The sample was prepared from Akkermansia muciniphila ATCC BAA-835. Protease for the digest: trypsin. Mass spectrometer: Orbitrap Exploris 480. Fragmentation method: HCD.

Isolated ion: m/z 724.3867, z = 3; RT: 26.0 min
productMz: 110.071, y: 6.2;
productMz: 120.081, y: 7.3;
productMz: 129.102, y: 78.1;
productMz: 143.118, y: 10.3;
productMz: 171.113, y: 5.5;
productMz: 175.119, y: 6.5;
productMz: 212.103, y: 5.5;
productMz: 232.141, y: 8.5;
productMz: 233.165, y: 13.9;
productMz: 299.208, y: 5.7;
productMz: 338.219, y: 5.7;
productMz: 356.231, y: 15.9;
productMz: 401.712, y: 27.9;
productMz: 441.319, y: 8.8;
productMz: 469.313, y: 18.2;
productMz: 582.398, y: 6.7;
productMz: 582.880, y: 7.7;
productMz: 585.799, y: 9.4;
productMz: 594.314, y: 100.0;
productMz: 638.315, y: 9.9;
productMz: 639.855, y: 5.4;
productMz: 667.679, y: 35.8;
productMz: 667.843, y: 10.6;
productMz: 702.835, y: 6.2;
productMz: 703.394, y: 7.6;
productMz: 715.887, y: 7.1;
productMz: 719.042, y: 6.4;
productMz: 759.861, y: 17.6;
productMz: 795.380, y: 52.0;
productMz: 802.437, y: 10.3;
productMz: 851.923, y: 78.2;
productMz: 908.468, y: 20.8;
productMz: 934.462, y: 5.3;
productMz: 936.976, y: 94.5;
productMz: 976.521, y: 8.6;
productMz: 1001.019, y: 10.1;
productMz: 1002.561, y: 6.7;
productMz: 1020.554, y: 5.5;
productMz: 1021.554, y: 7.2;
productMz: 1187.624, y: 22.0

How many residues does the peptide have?
The peptide is 21 residues long.

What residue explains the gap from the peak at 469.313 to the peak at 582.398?
Measured gap 113.085 versus residue mass 113.084: a match to leucine or isoleucine (L/I).

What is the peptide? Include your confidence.
GLKGIIANESALSDVRGEEGR
Match confidence: 99%

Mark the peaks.
- a2, 143.118
- b2, 171.113
- y1, 175.119
- y2, 232.141
- b3, 299.208
- b4-H2O, 338.219
- b4, 356.231
- y7^2, 401.712
- a5, 441.319
- b5, 469.313
- b6, 582.398
- y11-H2O^2, 585.799
- y12^2, 638.315
- y19^3, 667.679
- y13^2, 702.835
- y14^2, 759.861
- y15^2, 795.380
- y16^2, 851.923
- y17^2, 908.468
- y18^2, 936.976
- y19^2, 1001.019